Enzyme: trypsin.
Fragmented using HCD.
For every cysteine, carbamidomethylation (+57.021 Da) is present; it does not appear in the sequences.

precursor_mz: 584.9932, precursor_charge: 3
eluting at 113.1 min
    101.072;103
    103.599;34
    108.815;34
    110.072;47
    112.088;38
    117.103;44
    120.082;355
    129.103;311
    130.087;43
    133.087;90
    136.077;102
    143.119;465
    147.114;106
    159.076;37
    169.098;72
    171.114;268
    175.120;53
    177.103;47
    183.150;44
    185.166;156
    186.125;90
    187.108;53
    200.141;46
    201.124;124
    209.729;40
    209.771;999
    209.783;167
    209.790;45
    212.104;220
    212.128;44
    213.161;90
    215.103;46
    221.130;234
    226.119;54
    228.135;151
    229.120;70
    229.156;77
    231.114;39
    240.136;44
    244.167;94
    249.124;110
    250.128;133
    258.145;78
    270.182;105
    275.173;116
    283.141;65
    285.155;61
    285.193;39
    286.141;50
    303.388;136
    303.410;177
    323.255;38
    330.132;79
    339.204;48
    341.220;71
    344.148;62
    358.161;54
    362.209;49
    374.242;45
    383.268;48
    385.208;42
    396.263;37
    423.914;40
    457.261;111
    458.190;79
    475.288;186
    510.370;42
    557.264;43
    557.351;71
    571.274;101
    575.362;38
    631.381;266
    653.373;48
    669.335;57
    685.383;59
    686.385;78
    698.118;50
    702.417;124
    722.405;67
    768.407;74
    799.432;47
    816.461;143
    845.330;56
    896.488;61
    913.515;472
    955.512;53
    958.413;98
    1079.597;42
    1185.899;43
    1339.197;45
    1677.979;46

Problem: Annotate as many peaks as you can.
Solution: 147.114 -> y(1) | 275.173 -> y(2) | 374.242 -> y(3) | 475.288 -> y(4) | 631.381 -> y(6) | 702.417 -> y(7) | 816.461 -> y(8) | 913.515 -> y(9) | 457.261 -> y(9)++ | 171.114 -> b(2) | 270.182 -> b(3) | 385.208 -> b(4) | 129.103 -> y(1)-H2O | 130.087 -> y(1)-NH3 | 258.145 -> y(2)-NH3 | 799.432 -> y(8)-NH3 | 896.488 -> y(9)-NH3 | 143.119 -> a(2) | 228.135 -> internal-AGV | 283.141 -> internal-PNA | 330.132 -> internal-VDD | 341.220 -> internal-LNL | 344.148 -> internal-DDL | 458.190 -> internal-DDLN | 101.072 -> immonium Q

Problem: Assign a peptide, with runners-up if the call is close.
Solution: GLVDDLNLPNAGVTVQK
Match confidence: 0.99

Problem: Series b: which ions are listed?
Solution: b2, b3 and b4.

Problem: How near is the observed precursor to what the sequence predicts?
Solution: A theoretical m/z of 584.9879 puts the error at +9.1 ppm.

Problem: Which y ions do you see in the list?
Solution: y1, y2, y3, y4, y6, y7, y8 and y9.

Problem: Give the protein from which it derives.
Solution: Thioredoxin reductase 1, mitochondrial (Trxr1, P91938), residues 394 to 410.